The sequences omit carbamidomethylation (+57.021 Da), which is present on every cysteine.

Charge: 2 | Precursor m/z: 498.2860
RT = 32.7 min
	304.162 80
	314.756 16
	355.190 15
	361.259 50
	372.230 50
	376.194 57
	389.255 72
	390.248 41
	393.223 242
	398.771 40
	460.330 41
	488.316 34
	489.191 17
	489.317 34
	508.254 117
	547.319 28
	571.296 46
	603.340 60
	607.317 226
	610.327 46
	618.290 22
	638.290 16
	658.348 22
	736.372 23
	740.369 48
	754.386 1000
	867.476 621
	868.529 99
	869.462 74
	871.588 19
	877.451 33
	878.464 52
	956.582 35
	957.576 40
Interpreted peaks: y5 2+ = 304.162, a3 = 361.259, b3-NH3 = 372.230, y3-NH3 = 376.194, b3 = 389.255, y3 = 393.223, a4 = 460.330, b4 = 488.316, y4 = 508.254, b5 = 603.340, y5 = 607.317, y6-H2O = 736.372, y6 = 754.386, y7 = 867.476
Putative peptide: KLFVDAFR 0.99
Monoisotopic mass: 994.5600 Da | Intensity explained: 78% | Backbone bonds with an ion: 5 of 7 | Taxon: Caulobacter vibrioides | Peptide ends: one end was not made by the enzyme | Order not fixed by the main ion series: A6-R8

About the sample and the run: The sample was obtained from Caulobacter vibrioides NA1000. Sample conditions: strain: NA1000; medium: PYE. Protease for the digest: trypsin. MS instrument: timsTOF Pro.